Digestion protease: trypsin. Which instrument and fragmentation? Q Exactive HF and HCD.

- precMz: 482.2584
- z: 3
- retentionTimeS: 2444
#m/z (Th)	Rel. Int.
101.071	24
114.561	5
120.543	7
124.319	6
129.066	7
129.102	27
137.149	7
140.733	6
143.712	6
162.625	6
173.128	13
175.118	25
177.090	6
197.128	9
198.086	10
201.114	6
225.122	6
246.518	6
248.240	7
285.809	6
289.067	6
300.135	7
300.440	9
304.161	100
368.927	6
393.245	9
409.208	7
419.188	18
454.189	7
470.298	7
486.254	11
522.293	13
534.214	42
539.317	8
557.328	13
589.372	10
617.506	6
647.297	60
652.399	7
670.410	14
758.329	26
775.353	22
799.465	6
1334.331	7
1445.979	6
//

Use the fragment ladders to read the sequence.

The precursor, m/z 482.2584 with charge state 3+, has neutral mass 1443.753 Da.

Series: y; read from: C-terminus; start: water plus a proton (19.018):
y1 175.118: +156.100 = R
y2 304.161: +129.043 = E
y3 419.188: +115.027 = D
y4 534.214: +115.026 = D
y5 647.297: +113.083 = L/I
y6 775.353: +128.056 = Q
End of the y ladder to MH+: 669.41 = a gap of unknown composition

b-ion series, N-terminus onward, starting at 1.007 (a proton):
b(n) 470.298: +469.291 = a gap of unknown composition
b(n) 557.328: +87.030 = S
b(n) 670.410: +113.082 = L/I

Together the steps give {469.291}SLQLDDER, with each open stretch written as its mass. Any L could be I.

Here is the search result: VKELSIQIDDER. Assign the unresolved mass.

- VKEL: calculated 469.290, observed 469.291
Its calculated mass is 1443.757 Da, and the precursor gives 1443.753.

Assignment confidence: very high
Peaks accounted for: 175.118 = y1 +R, 304.161 = y2 +E, 419.188 = y3 +D, 534.214 = y4 +D, 647.297 = y5 +I, 775.353 = y6 +Q, 470.298 = b4, 557.328 = b5 +S, 670.410 = b6 +I, 758.329 = y6-NH3, 539.317 = b5-H2O, 652.399 = b6-H2O, 101.071 = imm. Q